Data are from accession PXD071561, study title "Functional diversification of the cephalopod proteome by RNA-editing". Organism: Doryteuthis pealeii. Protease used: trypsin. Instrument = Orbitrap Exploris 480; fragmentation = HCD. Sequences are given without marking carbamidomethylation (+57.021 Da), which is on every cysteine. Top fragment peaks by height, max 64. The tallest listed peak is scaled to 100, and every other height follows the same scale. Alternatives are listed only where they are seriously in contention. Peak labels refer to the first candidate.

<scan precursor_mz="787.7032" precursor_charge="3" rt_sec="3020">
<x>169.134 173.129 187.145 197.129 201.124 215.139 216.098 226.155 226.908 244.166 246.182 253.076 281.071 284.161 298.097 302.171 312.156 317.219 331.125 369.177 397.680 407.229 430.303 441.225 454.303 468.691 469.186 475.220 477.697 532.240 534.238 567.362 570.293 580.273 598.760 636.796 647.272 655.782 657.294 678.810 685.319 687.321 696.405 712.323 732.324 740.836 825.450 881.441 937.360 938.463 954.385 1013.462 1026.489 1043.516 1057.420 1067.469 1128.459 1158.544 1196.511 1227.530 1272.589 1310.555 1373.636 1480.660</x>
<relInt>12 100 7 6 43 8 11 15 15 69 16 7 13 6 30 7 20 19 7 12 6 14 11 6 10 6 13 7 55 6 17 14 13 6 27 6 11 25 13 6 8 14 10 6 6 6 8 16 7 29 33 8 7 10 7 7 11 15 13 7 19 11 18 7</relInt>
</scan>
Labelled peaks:
m/z 169.134: internal PV-CO
m/z 197.129: internal PV
m/z 226.155: y2-H2O
m/z 244.166: y2
m/z 298.097: b2
m/z 312.156: internal PVN[Deamidated]
m/z 369.177: internal GPVN[Deamidated]
m/z 407.229: y3
m/z 441.225: y7^2
m/z 468.691: b8-H2O^2
m/z 469.186: b8-NH3^2
m/z 475.220: internal PVN[Deamidated]Y
m/z 477.697: b8^2
m/z 534.238: b9^2
m/z 570.293: y4
m/z 598.760: b10^2
m/z 647.272: b11-NH3^2
m/z 655.782: b11^2
m/z 685.319: y5
m/z 712.323: b12^2
m/z 732.324: b13-NH3^2
m/z 740.836: b13^2
m/z 881.441: y7
m/z 937.360: b8-NH3
m/z 938.463: y8
m/z 954.385: b8
m/z 1067.469: b9
m/z 1196.511: b10
m/z 1310.555: b11
m/z 1480.660: b13
Rank 1: CHGERQADIENLGPVN[Deamidated]YYPK 99%
Mods: deamidation on N16 | Formula: C102H153N29O34S | Precursor mass error: +0.9 ppm | Bonds covered: 11 of 19 | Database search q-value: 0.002 | From protein: Na+/K+ ATPase beta subunit (A4LAB0) | Protein positions: 219-238 | Measured neutral mass: 2360.088 Da